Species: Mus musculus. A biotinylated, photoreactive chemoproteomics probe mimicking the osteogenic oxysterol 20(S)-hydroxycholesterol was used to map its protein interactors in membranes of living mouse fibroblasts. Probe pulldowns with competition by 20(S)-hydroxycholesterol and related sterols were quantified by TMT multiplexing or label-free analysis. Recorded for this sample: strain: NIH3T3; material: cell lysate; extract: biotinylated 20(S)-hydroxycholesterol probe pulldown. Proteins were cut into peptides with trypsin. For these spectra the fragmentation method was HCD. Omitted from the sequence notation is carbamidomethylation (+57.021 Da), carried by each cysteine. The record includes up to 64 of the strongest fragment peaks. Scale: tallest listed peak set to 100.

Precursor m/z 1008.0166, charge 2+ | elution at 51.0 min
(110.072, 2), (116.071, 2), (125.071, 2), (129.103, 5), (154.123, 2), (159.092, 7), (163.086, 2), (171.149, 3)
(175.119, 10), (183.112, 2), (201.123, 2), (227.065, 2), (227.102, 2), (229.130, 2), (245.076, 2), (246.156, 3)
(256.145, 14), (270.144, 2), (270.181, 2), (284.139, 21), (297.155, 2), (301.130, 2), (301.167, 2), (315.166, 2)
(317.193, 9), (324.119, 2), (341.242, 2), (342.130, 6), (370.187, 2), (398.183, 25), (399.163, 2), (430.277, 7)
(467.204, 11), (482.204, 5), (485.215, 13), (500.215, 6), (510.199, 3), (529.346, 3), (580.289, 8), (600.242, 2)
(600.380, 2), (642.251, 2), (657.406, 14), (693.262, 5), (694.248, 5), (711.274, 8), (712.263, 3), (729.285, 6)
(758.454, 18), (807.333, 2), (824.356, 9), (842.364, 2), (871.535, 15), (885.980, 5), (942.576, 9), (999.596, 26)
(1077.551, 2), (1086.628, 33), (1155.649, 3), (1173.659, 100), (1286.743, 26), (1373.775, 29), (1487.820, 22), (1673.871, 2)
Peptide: EDPWNSISSGALTGAVLAAR
Reliability: very high, 99%
Other candidates: none
Elemental formula: C87H139N25O30 | Cleavages seen: 18 of 19 | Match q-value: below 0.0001 | Precursor neutral mass: 2014.019 Da | Order taken from the database: E1-D2
Identified fragments: 175.119 is y1, 246.156 is y2, 317.193 is y3, 430.277 is y4, 529.346 is y5, 600.380 is y6, 657.406 is y7, 758.454 is y8, 871.535 is y9, 942.576 is y10, 999.596 is y11, 1086.628 is y12, 1173.659 is y13, 1286.743 is y14, 1373.775 is y15, 1487.820 is y16, 885.980 is y18(2+), 245.076 is b2, 342.130 is b3, 642.251 is b5, 729.285 is b6, 842.364 is b7, 229.130 is y2-NH3, 1155.649 is y13-H2O, 227.065 is b2-H2O, 324.119 is b3-H2O, 510.199 is b4-H2O, 711.274 is b6-H2O, 712.263 is b6-NH3, 824.356 is b7-H2O, 183.112 is internal SI-H2O, 201.123 is internal SI, 256.145 is internal PW-CO, 284.139 is internal PW, 297.155 is internal NSI-H2O, 301.130 is internal WN, 315.166 is internal NSI, 398.183 is internal PWN, 399.163 is internal DPW, 485.215 is internal PWNS, 159.092 is imm W